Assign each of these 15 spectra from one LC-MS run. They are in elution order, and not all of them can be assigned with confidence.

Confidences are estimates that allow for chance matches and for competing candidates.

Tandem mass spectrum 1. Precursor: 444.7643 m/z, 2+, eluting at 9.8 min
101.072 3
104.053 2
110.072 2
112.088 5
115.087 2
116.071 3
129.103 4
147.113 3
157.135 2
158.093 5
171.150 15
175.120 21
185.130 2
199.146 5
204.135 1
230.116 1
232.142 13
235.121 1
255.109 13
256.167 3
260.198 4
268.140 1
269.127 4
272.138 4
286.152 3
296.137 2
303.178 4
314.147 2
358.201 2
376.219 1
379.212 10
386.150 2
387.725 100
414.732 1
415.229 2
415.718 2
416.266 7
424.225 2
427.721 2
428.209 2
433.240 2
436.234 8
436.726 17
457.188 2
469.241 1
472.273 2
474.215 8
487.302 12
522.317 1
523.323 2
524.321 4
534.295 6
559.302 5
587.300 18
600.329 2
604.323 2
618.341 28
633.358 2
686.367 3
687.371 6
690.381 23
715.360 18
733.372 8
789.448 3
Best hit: VVGVTGTAGK
Reliability: 90%
Competing matches: none
Molecular formula: C38H69N11O13
Precursor error: +7.2 ppm
Species: Nitratidesulfovibrio vulgaris
Observed mass: 887.514 Da
Fragment assignments: 129.103 y1-H2O+, 147.113 y1+, 171.150 a2+, 199.146 b2+, 204.135 y2+, 256.167 b3+, 376.219 y4+, 415.229 y5-H2O+, 433.240 y5+, 534.295 y6+, 633.358 y7+, 690.381 y8+, 789.448 y9+

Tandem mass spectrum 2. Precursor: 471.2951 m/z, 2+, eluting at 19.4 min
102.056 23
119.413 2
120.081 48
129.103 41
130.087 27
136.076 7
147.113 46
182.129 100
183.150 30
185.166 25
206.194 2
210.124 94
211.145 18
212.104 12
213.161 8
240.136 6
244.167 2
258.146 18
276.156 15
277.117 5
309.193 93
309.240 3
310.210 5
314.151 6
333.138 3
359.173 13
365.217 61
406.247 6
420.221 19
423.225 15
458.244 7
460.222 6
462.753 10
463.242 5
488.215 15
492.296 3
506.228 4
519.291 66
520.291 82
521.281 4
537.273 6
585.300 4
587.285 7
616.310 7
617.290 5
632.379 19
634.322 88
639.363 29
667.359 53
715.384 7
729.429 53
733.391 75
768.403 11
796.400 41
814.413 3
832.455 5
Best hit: LVPIVSSAR
Reliability: 95%
Competing matches: none
Molecular formula: C42H76N12O12
Precursor error: +5.4 ppm
Species: Nitratidesulfovibrio vulgaris
Observed mass: 940.576 Da
Fragment assignments: 185.166 a2+, 213.161 b2+, 310.210 b3+, 365.217 y7++, 420.221 y4+, 519.291 y5+, 632.379 y6+, 729.429 y7+

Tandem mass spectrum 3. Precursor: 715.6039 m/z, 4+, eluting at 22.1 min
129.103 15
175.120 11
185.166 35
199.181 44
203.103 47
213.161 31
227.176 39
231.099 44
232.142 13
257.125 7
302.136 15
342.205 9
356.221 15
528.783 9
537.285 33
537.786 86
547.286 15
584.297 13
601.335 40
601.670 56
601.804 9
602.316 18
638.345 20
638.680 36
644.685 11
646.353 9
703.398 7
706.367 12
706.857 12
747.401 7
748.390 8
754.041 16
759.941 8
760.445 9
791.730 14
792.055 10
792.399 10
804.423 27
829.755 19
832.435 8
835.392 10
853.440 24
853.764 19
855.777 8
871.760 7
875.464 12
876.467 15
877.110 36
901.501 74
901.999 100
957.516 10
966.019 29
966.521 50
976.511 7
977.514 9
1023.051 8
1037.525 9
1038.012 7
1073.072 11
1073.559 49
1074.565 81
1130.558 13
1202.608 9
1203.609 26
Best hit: TEAANLDASMQKEVGIKTHFATM[Oxidation]GHR
Reliability: 85%
Competing matches: none
Molecular formula: C120H195N37O40S2
Precursor error: +2.1 ppm
Species: Nitratidesulfovibrio vulgaris
Observed mass: 2858.386 Da
Fragment assignments: 175.120 y1+, 203.103 a2+, 231.099 b2+, 302.136 b3+, 754.041 y20+++, 791.730 y21+++, 829.755 y22+++, 835.392 y7+, 877.110 y24+++, 1037.525 y18++, 1130.558 y20++
Looks chimeric with: LIEPTAGTVTVDGR (2+), giving 227.176 b2+, 232.142 y2+, 356.221 b3+, 547.286 y5+, 646.353 y6+, 747.401 y7+, 804.423 y8+, 875.464 y9+, 976.511 y10+, 1073.559 y11+, 1202.608 y12+

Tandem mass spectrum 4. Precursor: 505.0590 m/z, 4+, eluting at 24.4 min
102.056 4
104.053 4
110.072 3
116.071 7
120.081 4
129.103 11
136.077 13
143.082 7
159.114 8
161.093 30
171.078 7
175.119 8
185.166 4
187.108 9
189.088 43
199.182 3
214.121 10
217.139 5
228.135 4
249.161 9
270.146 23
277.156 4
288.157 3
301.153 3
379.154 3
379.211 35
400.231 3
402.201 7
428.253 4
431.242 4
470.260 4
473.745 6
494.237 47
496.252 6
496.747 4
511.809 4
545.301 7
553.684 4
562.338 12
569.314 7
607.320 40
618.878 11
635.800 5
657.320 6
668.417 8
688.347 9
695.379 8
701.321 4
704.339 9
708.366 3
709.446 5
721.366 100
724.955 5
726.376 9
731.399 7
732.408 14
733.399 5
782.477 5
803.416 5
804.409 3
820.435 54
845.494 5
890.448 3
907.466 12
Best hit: LGGMPLIVITGQKPIKHSK
Reliability: 90%
Competing matches: none
Molecular formula: C92H161N25O23S
Precursor error: +7.5 ppm
Species: Nitratidesulfovibrio vulgaris
Observed mass: 2016.207 Da
Fragment assignments: 104.053 M immonium, 110.072 H immonium, 129.103 y1-H2O+, 228.135 b3+, 511.809 y9++, 553.684 y15+++, 562.338 y10++, 569.314 b6+, 618.878 y11++, 668.417 y12++, 709.446 y6+, 724.955 y13++
Looks chimeric with: TSVNLDGFR (2+), giving 175.119 y1+, 189.088 b2+, 288.157 b3+, 379.211 y3+, 402.201 b4+, 494.237 y4+, 607.320 y5+, 721.366 y6+, 820.435 y7+, 907.466 y8+

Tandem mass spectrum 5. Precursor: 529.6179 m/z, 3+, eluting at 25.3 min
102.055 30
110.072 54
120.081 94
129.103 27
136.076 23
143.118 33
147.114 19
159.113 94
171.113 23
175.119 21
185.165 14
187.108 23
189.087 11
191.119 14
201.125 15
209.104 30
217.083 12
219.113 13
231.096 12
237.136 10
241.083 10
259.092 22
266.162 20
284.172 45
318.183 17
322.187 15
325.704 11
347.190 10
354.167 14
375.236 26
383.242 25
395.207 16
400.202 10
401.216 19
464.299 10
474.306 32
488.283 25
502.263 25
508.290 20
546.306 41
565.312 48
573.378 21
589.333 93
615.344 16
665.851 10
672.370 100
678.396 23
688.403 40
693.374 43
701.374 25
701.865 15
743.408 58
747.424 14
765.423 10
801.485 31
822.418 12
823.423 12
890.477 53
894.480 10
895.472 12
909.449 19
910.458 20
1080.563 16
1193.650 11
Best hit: SVAHLGISEFYVHK
Reliability: 99%
Competing matches: none
Molecular formula: C74H111N19O20
Precursor error: +4.1 ppm
Species: Nitratidesulfovibrio vulgaris
Observed mass: 1585.832 Da
Fragment assignments: 102.055 E immonium, 110.072 H immonium, 120.081 F immonium, 129.103 y1-H2O+, 136.076 Y immonium, 147.114 y1+, 159.113 a2+, 187.108 b2+, 266.162 y2-H2O+, 284.172 y2+, 322.187 int. AHL, 347.190 y5++, 383.242 y3+, 395.207 b4+, 400.202 int. YVH, 508.290 b5+, 546.306 y4+, 565.312 b6+, 678.396 b7+, 693.374 y5+, 747.424 b8-H2O+, 765.423 b8+, 822.418 y6+, 823.423 y6+ M+1, 894.480 b9+, 909.449 y7+, 910.458 y7+ M+1

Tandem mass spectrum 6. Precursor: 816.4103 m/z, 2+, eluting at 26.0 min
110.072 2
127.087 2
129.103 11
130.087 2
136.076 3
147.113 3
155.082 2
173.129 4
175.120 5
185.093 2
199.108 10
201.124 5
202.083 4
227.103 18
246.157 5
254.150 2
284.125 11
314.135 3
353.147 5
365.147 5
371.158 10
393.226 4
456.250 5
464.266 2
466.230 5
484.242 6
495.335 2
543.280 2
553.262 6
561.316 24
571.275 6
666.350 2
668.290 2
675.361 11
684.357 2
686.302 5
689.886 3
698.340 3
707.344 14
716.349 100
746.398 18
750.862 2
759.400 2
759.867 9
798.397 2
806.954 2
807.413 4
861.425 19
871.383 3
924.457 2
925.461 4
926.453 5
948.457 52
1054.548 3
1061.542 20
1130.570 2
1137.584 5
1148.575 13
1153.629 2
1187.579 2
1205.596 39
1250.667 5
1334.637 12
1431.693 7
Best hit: LSPEGSLSDANPAFAR
Reliability: 99%
Competing matches: none
Molecular formula: C70H110N20O25
Precursor error: +6.7 ppm
Species: Nitratidesulfovibrio vulgaris
Observed mass: 1630.806 Da
Fragment assignments: 173.129 a2+, 175.120 y1+, 185.093 int. SP, 199.108 int. PE-CO, 201.124 b2+, 227.103 int. PE, 246.157 y2+, 284.125 int. PEG, 314.135 int. SPE, 371.158 int. SPEG, 393.226 y3+, 456.250 a5+, 464.266 y4+, 466.230 b5-H2O+, 484.242 b5+, 543.280 a6+, 553.262 b6-H2O+, 561.316 y5+, 571.275 b6+, 666.350 b7-H2O+, 675.361 y6+, 684.357 b7+, 707.344 y14-H2O++, 716.349 y14++, 746.398 y7+, 750.862 y15-H2O++, 759.867 y15++, 861.425 y8+, 948.457 y9+, 1061.542 y10+, 1130.570 y11-H2O+, 1148.575 y11+, 1187.579 y12-H2O+, 1205.596 y12+, 1334.637 y13+, 1431.693 y14+
Looks chimeric with: GPVKINEYTQIELK (2+), giving 147.113 y1+, 155.082 b2+, 254.150 b3+, 495.335 b5+, 1137.584 y9+, 1250.667 y10+

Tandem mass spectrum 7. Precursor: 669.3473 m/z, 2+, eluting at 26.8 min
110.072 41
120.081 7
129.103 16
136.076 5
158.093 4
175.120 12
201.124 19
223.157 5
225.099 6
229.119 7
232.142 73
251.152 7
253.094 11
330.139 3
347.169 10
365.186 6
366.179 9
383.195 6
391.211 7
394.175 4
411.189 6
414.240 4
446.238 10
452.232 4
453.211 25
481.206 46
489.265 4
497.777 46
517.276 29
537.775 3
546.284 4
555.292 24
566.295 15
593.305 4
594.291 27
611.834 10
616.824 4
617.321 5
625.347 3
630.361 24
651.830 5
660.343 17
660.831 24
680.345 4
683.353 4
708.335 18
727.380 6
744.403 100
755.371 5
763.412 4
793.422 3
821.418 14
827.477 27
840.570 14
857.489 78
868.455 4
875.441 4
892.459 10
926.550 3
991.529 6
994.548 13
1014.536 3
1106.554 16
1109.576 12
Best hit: DLDHLNLAVDGR
Reliability: 99%
Competing matches: none
Molecular formula: C56H92N18O20
Precursor error: +4.9 ppm
Species: Nitratidesulfovibrio vulgaris
Observed mass: 1336.680 Da
Fragment assignments: 110.072 H immonium, 158.093 y1-NH3+, 175.120 y1+, 201.124 a2+, 223.157 int. HL-CO, 225.099 int. DH-CO, 229.119 b2+, 232.142 y2+, 251.152 int. HL, 253.094 int. DH, 330.139 y3-NH3+, 347.169 y3+, 366.179 int. LDH, 446.238 y4+, 453.211 a4+, 481.206 b4+, 489.265 y9-NH3++, 497.777 y9++, 517.276 y5+, 546.284 y10-H2O++, 555.292 y10++, 566.295 a5+, 594.291 b5+, 611.834 y11++, 630.361 y6+, 660.343 precursor-H2O++, 660.831 precursor-NH3++, 708.335 b6+, 727.380 y7-NH3+, 744.403 y7+, 793.422 a7+, 821.418 b7+, 857.489 y8+, 892.459 b8+, 991.529 b9+, 994.548 y9+, 1106.554 b10+, 1109.576 y10+

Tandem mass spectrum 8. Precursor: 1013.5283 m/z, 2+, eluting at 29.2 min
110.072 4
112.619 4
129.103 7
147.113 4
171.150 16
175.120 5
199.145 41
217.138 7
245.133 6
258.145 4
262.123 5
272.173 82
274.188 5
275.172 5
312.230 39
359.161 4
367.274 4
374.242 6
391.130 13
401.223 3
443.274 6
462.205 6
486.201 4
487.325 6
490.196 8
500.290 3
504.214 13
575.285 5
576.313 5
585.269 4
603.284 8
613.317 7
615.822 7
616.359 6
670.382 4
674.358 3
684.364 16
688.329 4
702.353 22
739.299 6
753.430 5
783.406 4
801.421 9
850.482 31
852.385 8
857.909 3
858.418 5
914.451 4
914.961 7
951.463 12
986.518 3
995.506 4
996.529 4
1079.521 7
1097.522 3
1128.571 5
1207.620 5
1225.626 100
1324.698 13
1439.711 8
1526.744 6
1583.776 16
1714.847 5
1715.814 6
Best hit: VVLMGSDVPDYPHELVQK
Reliability: 99%
Competing matches: none
Molecular formula: C91H144N22O28S
Precursor error: +8.8 ppm
Species: Nitratidesulfovibrio vulgaris
Observed mass: 2025.042 Da
Fragment assignments: 110.072 H immonium, 129.103 y1-H2O+, 147.113 y1+, 171.150 a2+, 199.145 b2+, 217.138 int. LM-CO, 245.133 int. LM, 258.145 y2-NH3+, 275.172 y2+, 312.230 b3+, 374.242 y3+, 391.130 int. MGSD, 401.223 int. VLMG, 443.274 b4+, 487.325 y4+, 500.290 b5+, 576.313 int. PHELV, 613.317 y10++, 674.358 a7+, 702.353 b7+, 753.430 y6+, 783.406 b8-H2O+, 801.421 b8+, 850.482 y7+, 857.909 y15++, 858.418 y15++ M+1, 914.451 y16++, 996.529 y8-NH3+, 1128.571 y9+, 1207.620 y10-H2O+, 1225.626 y10+, 1324.698 y11+, 1439.711 y12+, 1526.744 y13+, 1583.776 y14+

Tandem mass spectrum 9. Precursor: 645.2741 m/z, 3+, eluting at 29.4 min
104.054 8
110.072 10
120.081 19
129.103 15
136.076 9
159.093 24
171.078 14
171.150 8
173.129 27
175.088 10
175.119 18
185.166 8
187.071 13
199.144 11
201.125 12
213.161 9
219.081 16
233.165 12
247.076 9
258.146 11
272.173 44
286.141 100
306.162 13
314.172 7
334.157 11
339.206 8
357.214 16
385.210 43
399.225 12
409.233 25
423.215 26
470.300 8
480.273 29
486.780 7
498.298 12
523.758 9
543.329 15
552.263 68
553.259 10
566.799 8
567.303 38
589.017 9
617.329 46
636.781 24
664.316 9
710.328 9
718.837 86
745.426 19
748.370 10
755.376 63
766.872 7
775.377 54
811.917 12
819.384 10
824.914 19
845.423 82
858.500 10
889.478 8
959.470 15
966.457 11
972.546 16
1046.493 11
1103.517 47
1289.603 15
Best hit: DMMNDPTYFGTMM[Oxidation]VHK
Reliability: 50%
Competing matches: DMMNDPTYFGTM[Oxidation]MVHK - 40%
The fragments leave the site open.
Species: Nitratidesulfovibrio vulgaris
Observed mass: 1932.800 Da
Fragment assignments, taking the likeliest candidate: 104.054 M immonium, 110.072 H immonium, 120.081 F immonium, 129.103 y1-H2O+, 136.076 Y immonium, 219.081 a2+, 247.076 b2+, 664.316 y11++, 819.384 y7+, 966.457 y8+
Looks chimeric with: ADVVLFWGSNPMHAHPR (3+), giving 175.119 y1+, 187.071 b2+, 272.173 y2+, 286.141 b3+, 385.210 b4+, 409.233 y3+, 617.329 y5+, 748.370 y6+, 845.423 y7+, 1046.493 y9+, 1103.517 y10+, 1289.603 y11+

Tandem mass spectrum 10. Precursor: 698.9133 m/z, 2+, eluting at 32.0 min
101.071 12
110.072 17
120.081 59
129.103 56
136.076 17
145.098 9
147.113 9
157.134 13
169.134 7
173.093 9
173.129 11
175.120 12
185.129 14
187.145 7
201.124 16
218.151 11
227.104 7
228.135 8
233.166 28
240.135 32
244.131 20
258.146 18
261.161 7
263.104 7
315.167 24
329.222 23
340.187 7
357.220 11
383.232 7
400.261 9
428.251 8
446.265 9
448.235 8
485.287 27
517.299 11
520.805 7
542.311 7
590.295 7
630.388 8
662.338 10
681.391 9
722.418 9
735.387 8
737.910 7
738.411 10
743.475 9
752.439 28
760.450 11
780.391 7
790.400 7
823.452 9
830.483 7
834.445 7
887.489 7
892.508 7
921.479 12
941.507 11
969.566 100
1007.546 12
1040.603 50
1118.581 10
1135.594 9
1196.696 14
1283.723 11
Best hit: LSGVAPELIVEAAK
Reliability: 99%
Competing matches: none
Molecular formula: C63H109N15O20
Precursor error: +10.5 ppm
Species: Methanococcus maripaludis
Observed mass: 1395.812 Da
Fragment assignments: 129.103 y1-H2O+, 147.113 y1+, 173.129 a2+, 201.124 b2+, 218.151 y2+, 228.135 int. GVA, 240.135 b3-H2O+, 244.131 int. SGV, 258.146 b3+, 315.167 int. SGVA, 329.222 a4+, 340.187 int. PEL, 357.220 b4+, 428.251 b5+, 485.287 y9++, 517.299 y5+, 520.805 y10++, 630.388 y6+, 743.475 y7+, 969.566 y9+, 1040.603 y10+, 1196.696 y12+, 1283.723 y13+

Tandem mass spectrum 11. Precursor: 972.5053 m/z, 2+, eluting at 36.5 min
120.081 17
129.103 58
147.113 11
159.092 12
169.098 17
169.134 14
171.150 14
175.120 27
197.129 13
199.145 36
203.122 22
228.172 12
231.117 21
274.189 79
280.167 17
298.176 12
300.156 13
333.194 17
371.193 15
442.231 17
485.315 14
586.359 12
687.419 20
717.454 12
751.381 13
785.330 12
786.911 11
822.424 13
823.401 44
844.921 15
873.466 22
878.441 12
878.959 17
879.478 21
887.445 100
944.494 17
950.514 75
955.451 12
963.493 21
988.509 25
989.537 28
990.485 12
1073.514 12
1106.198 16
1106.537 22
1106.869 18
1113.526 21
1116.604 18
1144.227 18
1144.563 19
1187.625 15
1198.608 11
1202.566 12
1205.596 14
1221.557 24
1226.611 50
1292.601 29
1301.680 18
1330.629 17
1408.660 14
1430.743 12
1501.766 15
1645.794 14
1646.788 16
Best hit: VVVPAFGAEEGWDTPAGLK with an M+1 precursor
Reliability: 90%
Competing matches: none
Molecular formula: C90H135N21O27
Observed mass: 1942.996 Da (M+1 peak)
Fragment assignments: 120.081 F immonium, 129.103 y1-H2O+, 147.113 y1+, 159.092 W immonium, 171.150 a2+, 199.145 b2+, 485.315 y5+, 586.359 y6+, 823.401 y16++, 944.494 y9+, 963.493 precursor-NH3++, 1073.514 y10+, 1202.566 y11+, 1330.629 y13+, 1645.794 y16+, 1646.788 y16+ M+1

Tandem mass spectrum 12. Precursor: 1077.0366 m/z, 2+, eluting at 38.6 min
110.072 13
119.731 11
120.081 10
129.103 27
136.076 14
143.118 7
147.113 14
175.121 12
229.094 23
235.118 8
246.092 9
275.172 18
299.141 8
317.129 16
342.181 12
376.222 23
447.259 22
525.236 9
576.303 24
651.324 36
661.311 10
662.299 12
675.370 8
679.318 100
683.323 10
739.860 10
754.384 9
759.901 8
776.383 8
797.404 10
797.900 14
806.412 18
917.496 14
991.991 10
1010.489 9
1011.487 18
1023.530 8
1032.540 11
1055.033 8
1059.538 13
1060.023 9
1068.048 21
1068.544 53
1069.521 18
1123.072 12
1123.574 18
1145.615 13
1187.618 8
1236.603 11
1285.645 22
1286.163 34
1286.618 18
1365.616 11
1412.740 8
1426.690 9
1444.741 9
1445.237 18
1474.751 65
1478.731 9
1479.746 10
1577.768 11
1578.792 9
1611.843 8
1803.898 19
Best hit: GLGNAEHPTMLDELVEATGAK
Reliability: 99%
Competing matches: none
Molecular formula: C91H149N25O33S
Precursor error: +5.4 ppm
Species: Methanococcus maripaludis
Observed mass: 2152.059 Da
Fragment assignments: 110.072 H immonium, 129.103 y1-H2O+, 143.118 a2+, 147.113 y1+, 235.118 int. HP, 275.172 y3+, 342.181 b4+, 376.222 y4+, 447.259 y5+, 525.236 b6-NH3+, 576.303 y6+, 651.324 a7+, 661.311 b7-H2O+, 662.299 b7-NH3+, 675.370 y7+, 679.318 b7+, 683.323 b13++, 739.860 b14++, 776.383 b8+, 797.404 y15-H2O++, 797.900 y15-NH3++, 806.412 y15++, 917.496 y9+, 991.991 y19++, 1032.540 y10+, 1068.048 precursor-H2O++, 1068.544 precursor-NH3++, 1145.615 y11+, 1365.616 b13+, 1474.751 y14+, 1577.768 b15+, 1611.843 y15+

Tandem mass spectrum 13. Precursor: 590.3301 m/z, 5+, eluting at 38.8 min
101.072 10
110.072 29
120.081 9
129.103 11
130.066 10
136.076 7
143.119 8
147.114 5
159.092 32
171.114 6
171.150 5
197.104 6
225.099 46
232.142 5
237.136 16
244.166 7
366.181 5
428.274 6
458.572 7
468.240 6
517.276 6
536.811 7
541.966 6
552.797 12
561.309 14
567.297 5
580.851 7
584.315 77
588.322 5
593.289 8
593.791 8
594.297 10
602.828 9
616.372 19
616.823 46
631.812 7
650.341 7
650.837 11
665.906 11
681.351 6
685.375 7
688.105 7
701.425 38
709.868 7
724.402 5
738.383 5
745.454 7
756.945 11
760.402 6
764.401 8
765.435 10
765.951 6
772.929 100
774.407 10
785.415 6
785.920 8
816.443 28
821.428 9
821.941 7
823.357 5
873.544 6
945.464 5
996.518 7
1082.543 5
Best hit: VHEVVRPTDAQWQAVASTVKETILAAK
Reliability: 99%
Competing matches: none
Molecular formula: C131H215N37O40
Precursor error: +7.3 ppm
Species: Nitratidesulfovibrio vulgaris
Observed mass: 2946.614 Da
Fragment assignments: 101.072 Q immonium, 110.072 H immonium, 129.103 y1-H2O+, 147.114 y1+, 159.092 W immonium, 237.136 b2+, 366.181 b3+, 428.274 y8-H2O++, 517.276 b9++, 552.797 b10++, 580.851 y11++, 616.372 y12++, 616.823 b11++, 665.906 y13++, 701.425 y14++, 709.868 b12++, 745.454 y7+, 756.945 y15-NH3++, 873.544 y8+

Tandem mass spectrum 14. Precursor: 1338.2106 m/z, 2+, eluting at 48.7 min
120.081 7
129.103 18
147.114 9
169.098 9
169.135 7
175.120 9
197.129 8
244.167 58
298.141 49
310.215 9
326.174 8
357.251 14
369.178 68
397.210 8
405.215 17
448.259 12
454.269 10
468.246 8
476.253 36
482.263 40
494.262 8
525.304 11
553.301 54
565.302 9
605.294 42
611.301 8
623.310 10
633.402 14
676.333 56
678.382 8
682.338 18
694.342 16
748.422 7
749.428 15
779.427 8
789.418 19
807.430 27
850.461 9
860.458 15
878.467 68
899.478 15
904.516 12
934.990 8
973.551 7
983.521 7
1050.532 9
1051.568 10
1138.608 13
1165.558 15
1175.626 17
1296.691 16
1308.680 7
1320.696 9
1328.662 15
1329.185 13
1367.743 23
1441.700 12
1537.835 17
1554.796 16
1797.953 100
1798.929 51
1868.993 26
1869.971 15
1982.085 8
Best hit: EPVPAEALAPYGLASASFGVDYIIPK
Reliability: 99%
Competing matches: none
Molecular formula: C126H191N27O37
Precursor error: +6.4 ppm
Species: Nitratidesulfovibrio vulgaris
Observed mass: 2674.407 Da
Fragment assignments: 120.081 F immonium, 129.103 y1-H2O+, 147.114 y1+, 169.098 int. PA, 169.135 int. PV-CO, 197.129 int. PV, 244.167 y2+, 298.141 int. PAE, 326.174 b3+, 357.251 y3+, 369.178 int. PAEA, 397.210 int. VPAE, 405.215 b4-H2O+, 476.253 b5-H2O+, 482.263 int. PAEAL, 494.262 b5+, 553.301 int. PAEALA, 565.302 int. PVPAEA, 605.294 b6-H2O+, 623.310 b6+, 633.402 y5+, 676.333 b7-H2O+, 694.342 b7+, 748.422 y6+, 789.418 b8-H2O+, 807.430 b8+, 860.458 b9-H2O+, 878.467 b9+, 899.478 y17++, 904.516 y8+, 934.990 y18++, 1138.608 y10+, 1175.626 y23++, 1296.691 y12+, 1308.680 b13+, 1367.743 y13+, 1537.835 y15+, 1797.953 y17+, 1868.993 y18+, 1982.085 y19+

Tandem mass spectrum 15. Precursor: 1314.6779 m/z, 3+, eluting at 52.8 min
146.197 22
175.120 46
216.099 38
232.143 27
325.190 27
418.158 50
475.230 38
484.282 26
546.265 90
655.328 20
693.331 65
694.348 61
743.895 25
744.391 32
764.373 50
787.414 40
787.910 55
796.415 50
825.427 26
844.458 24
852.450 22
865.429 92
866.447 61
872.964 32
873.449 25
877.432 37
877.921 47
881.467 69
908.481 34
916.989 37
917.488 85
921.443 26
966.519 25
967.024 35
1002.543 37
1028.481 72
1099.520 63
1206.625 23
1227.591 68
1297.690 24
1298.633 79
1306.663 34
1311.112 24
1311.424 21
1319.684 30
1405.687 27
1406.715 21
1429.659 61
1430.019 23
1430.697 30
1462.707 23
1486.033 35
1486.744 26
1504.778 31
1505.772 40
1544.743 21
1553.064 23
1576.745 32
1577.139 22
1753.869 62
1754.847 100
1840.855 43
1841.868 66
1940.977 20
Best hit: ALGLEPHFPNELSVSLGAVAVSPLNMAQAYTAFANEGR
Reliability: 99%
Competing matches: none
Molecular formula: C176H273N47O54S
Precursor error: +8.5 ppm
Species: Nitratidesulfovibrio vulgaris
Observed mass: 3941.012 Da
Fragment assignments: 175.120 y1+, 232.143 y2+, 325.190 int. PLN, 475.230 y4+, 484.282 b5+, 546.265 y5+, 655.328 int. PLNMAQ, 693.331 y6+, 694.348 b13-H2O++, 743.895 b14-H2O++, 744.391 b14-NH3++, 764.373 y7+, 787.414 b15-H2O++, 787.910 b15-NH3++, 796.415 b15++, 844.458 b16-NH3++, 865.429 y8+, 872.964 b17-NH3++, 877.432 y16++, 881.467 b17++, 908.481 b18-NH3++, 916.989 b18++, 966.519 b19++, 967.024 b19++ M+1, 1028.481 y9+, 1099.520 y10+, 1227.591 y11+, 1298.633 y12+, 1405.687 b13+, 1429.659 y13+, 1486.744 b14-H2O+, 1504.778 b14+, 1505.772 b14+ M+1, 1753.869 y16+, 1840.855 y17+, 1841.868 y17+ M+1

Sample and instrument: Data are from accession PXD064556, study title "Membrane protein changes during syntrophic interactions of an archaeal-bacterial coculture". The study covers Nitratidesulfovibrio vulgaris str. Hildenborough and Methanococcus maripaludis S2. Recorded for this sample: material: whole cells; medium: CCMA medium, anaerobic, 37 °C; time: stationary phase. Proteolysis was carried out with trypsin. Fragmentation was carried out by HCD, with Orbitrap Exploris 480 as the instrument.